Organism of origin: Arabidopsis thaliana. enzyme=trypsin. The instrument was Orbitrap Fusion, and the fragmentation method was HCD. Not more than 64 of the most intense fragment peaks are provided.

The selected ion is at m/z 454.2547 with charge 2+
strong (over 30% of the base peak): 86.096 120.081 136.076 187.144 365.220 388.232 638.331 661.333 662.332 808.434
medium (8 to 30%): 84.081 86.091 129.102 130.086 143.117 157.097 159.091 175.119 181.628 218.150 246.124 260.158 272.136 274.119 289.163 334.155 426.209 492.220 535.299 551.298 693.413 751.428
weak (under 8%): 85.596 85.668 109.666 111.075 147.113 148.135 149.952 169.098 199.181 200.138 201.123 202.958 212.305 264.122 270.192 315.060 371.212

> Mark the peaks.
ion	m/z
imm. L/I	86.096
imm. F	120.081
y7+	808.434
y5+	638.331
y3+	365.220
imm. W	159.091
internal SW	274.119
a2+	129.102
y2+	218.150
b2+	157.097
y4+	551.298
imm. K-NH3	84.081
y1-NH3+	130.086
internal WF	334.155
internal SW-CO	246.124
y1+	147.113
y2-H2O+	200.138
y2-NH3+	201.123

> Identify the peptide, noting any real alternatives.
- VGISWFAK 0.99